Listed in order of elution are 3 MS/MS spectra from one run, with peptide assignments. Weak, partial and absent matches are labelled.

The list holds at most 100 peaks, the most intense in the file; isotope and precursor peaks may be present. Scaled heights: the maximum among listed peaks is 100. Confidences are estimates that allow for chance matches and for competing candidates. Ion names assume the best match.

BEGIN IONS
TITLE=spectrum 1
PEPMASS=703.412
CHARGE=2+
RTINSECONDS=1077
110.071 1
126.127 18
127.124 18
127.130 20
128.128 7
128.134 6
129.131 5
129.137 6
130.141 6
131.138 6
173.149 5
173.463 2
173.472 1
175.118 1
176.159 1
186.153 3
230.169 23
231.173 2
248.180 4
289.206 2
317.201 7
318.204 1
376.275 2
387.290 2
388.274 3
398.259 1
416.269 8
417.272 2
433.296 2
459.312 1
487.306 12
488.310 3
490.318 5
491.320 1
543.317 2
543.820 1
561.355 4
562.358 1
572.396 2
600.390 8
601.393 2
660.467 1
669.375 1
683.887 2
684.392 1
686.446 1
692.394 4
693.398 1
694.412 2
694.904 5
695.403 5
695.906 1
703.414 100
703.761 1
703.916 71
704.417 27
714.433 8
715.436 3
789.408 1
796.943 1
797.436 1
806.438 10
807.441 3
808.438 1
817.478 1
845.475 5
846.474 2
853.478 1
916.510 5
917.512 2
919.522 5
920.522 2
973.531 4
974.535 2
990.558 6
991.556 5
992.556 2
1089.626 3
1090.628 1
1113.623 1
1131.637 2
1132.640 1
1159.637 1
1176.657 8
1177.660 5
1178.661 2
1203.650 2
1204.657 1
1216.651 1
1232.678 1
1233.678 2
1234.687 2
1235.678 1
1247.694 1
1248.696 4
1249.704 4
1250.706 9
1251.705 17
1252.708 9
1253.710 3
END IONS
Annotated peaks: none
Rank 1: no peptide assigned

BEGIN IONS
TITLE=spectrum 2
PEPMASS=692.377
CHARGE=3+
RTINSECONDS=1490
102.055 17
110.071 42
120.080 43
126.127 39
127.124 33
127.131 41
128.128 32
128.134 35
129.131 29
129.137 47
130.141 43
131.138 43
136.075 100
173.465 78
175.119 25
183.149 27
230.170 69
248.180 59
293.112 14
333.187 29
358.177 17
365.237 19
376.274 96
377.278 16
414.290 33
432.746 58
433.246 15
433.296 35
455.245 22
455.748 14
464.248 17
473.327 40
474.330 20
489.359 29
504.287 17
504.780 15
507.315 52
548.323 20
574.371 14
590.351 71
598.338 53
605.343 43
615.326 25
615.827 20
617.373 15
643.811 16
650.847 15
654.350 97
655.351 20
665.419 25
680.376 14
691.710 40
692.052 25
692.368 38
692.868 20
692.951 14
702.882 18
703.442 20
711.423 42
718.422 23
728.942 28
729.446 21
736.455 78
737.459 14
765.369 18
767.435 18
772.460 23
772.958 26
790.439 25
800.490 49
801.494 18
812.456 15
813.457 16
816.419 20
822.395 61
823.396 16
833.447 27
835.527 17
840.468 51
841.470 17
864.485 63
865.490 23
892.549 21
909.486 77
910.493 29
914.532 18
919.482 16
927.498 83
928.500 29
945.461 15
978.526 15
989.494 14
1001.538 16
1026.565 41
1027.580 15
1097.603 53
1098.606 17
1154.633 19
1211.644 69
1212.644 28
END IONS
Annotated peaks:
imm. F: 120.080
tag reporter: 126.127
tag reporter: 127.124
tag reporter: 127.131
tag reporter: 128.128
tag reporter: 128.134
tag reporter: 129.131
tag reporter: 129.137
tag reporter: 130.141
tag reporter: 131.138
tag ion: 230.170
y1: 376.274
y1 13C: 377.278
b2: 414.290
y2: 433.296
y3: 548.323
y4: 605.343
b5: 665.419
precursor^3: 692.368
b6: 736.455
b6 13C: 737.459
y5: 765.369
y6: 822.395
y6 13C: 823.396
b7: 835.527
b8: 892.549
b10: 1154.633
Rank 1: [TMT6plex]-ALPPGAVGFDVGC[Carbamidomethyl]GN[Deamidated]GK[TMT6plex]
How sure: 90%
Formula: C86[13C]8H149N21[15N]2O27S | Protein match: Methyltransferase type 11 domain-containing protein (CTHT_0008400, G0S016) | Residues: 62-78 | Protein's organism: Chaetomium thermophilum

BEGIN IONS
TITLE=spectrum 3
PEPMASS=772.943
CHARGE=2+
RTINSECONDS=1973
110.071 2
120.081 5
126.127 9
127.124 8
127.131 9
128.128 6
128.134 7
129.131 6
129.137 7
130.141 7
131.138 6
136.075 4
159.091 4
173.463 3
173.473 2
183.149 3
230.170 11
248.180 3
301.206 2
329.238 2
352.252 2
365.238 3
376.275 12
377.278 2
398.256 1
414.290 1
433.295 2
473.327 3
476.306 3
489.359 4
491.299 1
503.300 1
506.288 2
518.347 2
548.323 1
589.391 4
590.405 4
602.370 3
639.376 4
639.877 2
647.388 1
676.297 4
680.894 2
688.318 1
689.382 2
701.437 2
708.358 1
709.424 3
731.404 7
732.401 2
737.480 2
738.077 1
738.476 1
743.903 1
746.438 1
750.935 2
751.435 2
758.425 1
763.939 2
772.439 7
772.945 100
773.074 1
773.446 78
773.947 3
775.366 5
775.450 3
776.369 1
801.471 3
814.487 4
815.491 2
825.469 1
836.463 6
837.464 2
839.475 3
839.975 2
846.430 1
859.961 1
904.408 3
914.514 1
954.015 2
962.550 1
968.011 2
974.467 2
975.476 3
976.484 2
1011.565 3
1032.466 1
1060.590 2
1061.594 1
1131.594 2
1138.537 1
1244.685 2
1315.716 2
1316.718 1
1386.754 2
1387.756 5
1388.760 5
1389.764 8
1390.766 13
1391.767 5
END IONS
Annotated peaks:
imm. F: 120.081
tag reporter: 126.127
tag reporter: 127.124
tag reporter: 127.131
tag reporter: 128.128
tag reporter: 128.134
tag reporter: 129.131
tag reporter: 129.137
tag reporter: 130.141
tag reporter: 131.138
imm. W: 159.091
tag ion: 230.170
b1: 301.206
y1: 376.275
y1 13C: 377.278
b2: 414.290
y3: 709.424
precursor-H2O^2: 763.939
precursor^2: 772.945
precursor^2 13C: 773.446
precursor^2 13C2: 773.947
b6: 836.463
b6 13C: 837.464
y4: 846.430
y7: 1131.594
y8: 1244.685
Rank 1: [TMT6plex]-ALATIDFWK[TMT6plex] plus a sodium ion in place of a proton (+21.982 Da), site not determined
How sure: 90%
Protein match: Transketolase (CTHT_0066780, G0SGL7) | Residues: 661-669 | Protein's organism: Chaetomium thermophilum

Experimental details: Origin (species): Thermochaetoides thermophila. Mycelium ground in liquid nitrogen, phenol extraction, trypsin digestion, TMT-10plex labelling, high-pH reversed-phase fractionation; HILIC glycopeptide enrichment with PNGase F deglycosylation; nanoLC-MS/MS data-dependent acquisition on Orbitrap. Conditions of this sample: strain: CGMCC 3.17990; material: mycelium; medium: CCM medium; time: 3 days growth; temperature: 30, 50 and 55 °C mixed in one TMT set; fraction: 2. Digestion protease: trypsin. How were the spectra acquired? On Q Exactive Plus, using HCD.